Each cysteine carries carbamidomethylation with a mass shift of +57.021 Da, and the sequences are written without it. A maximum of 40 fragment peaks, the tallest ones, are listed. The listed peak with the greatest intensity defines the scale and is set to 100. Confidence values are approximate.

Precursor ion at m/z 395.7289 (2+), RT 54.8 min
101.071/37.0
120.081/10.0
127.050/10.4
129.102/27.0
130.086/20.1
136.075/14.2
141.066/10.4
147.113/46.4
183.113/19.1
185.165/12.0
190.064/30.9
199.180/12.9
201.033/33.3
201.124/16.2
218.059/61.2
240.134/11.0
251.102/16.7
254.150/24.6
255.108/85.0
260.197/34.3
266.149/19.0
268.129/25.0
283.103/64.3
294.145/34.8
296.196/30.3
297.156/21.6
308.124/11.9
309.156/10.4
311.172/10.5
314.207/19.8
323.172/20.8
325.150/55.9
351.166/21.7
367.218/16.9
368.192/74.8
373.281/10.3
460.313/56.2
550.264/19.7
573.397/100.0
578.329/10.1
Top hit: GCLSLLK [secure]
Modifications: only the fixed ones | Formula: C34H63N9O10S | Calculated monoisotopic mass: 789.4419 Da | Precursor error: +1.8 ppm | Bond coverage: 6 of 6
Fragment matches: 147.113 = y1; 260.197 = y2; 373.281 = y3; 460.313 = y4; 573.397 = y5; 367.218 = y6²⁺; 218.059 = b2; 129.102 = y1-H2O; 130.086 = y1-NH3; 190.064 = a2; 296.196 = internal LSL-H2O; 314.207 = internal LSL

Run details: Digest: trypsin. Data were collected with HCD fragmentation on Orbitrap Exploris 480.